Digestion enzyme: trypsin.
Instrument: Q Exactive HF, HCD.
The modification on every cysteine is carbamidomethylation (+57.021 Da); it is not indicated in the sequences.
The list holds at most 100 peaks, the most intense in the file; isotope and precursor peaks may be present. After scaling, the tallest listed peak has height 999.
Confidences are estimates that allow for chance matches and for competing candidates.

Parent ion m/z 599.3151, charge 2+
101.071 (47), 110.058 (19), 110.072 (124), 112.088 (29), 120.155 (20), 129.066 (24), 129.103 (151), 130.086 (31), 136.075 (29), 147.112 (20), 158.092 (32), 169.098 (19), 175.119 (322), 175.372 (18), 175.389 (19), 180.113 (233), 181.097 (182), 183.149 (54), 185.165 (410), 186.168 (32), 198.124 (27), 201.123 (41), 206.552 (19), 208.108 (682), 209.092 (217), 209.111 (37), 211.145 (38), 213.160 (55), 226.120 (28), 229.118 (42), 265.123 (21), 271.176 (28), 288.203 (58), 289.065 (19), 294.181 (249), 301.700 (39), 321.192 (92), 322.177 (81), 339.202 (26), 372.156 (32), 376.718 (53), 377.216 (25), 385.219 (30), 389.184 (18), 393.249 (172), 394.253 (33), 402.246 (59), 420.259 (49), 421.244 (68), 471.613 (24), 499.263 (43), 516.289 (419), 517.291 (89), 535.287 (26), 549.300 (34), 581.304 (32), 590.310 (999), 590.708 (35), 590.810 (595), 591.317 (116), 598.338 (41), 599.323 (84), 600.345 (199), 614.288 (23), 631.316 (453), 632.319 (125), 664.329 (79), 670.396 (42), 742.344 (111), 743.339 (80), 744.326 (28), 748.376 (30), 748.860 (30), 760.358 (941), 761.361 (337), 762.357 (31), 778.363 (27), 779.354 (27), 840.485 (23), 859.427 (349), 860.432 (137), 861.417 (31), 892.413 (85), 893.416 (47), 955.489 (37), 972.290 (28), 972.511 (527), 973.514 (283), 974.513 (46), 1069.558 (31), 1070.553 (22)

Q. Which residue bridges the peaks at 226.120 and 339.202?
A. Observed 113.082, residue mass 113.084, matched to leucine or isoleucine (L/I).

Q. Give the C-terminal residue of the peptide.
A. It is arginine (R).

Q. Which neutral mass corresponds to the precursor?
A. 1196.616 Da; that is (m/z − 1.00728) times 2.

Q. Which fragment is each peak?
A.
y1: 175.119
y2: 288.203
y3: 402.246
y4: 516.289
y5: 631.316
y6: 760.358
y7: 859.427
y8: 972.511
y9: 1069.558
y9^2: 535.287
b2: 226.120
b3: 339.202
y1-NH3: 158.092
y2-NH3: 271.176
y3-NH3: 385.219
y4-NH3: 499.263
y5-NH3: 614.288
y6-H2O: 742.344
y8-NH3: 955.489
b2-H2O: 208.108
b2-NH3: 209.092
b3-H2O: 321.192
b3-NH3: 322.177
b4-H2O: 420.259
b4-NH3: 421.244
b5-H2O: 549.300
b6-H2O: 664.329
b7-NH3: 779.354
b8-H2O: 892.413
a1: 101.071
a2: 198.124
p-H2O^2: 590.310
int. PL-CO: 183.149
int. LV-CO: 185.165
int. VE-CO: 201.123
int. PL: 211.145
int. LV: 213.160
int. VE: 229.118
R-NH3 immonium: 112.088
int. LV-CO iso1: 186.168
b2-H2O iso1: 209.111
y4 iso1: 517.291
p-H2O^2 iso1: 590.810
p-H2O^2 iso2: 591.317
y5 iso1: 632.319
y6 iso1: 761.361
y7 iso1: 860.432
b8-H2O iso1: 893.416
y8 iso1: 973.514
y8 iso2: 974.513
y9 iso1: 1070.553

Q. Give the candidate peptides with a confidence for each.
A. QPLVEDNNIR
Estimated probability: 99%

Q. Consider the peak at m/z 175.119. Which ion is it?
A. m/z 175.119 is labelled y1, which refers to the last residue (R), charge 1+.

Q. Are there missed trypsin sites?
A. It has none.